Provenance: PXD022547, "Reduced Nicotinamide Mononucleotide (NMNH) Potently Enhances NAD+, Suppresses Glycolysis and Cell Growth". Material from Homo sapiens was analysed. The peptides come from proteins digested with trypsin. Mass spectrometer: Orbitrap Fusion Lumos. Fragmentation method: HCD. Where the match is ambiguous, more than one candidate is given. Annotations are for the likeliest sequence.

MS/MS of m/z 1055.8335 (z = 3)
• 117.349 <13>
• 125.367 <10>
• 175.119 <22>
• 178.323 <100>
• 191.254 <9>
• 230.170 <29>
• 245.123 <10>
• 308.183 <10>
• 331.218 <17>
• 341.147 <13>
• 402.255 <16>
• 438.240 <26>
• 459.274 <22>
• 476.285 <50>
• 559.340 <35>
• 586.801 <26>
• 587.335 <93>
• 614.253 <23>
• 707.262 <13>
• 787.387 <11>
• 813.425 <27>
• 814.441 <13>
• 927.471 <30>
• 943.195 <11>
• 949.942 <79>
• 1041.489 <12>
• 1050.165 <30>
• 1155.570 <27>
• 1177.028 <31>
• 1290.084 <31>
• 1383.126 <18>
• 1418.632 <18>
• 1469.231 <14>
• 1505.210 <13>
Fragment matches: 175.119 -> y1, 476.285 -> y4, 438.240 -> y8²⁺, 586.801 -> y11²⁺, 949.942 -> y17²⁺, 1177.028 -> y23²⁺, 1290.084 -> y25²⁺, 331.218 -> b1, 402.255 -> b2, 459.274 -> b3, 587.335 -> b4, 813.425 -> b6, 927.471 -> b8, 245.123 -> y2-NH3, 1155.570 -> y11-NH3, 559.340 -> a4, 1050.165 -> precursor-NH3³⁺, 341.147 -> internal-PEGG, 230.170 -> cleaved tag
Candidates:
* [+229.1629]-TAGQPEGGPGADFGQSC[+57.0215]FPAEAGRDTLSR: 0.90
Mods: a TMT 6/10/11-plex tag on the N-terminus and carbamidomethylation on C17
Matched intensity: 68%
Bonds covered: 11 of 28
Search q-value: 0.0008
Observed mass: 3164.479 Da
Order not fixed by the main ion series: P5-E6, P9-D12, F13-F18, P19-E21, A22-D25, T26-S28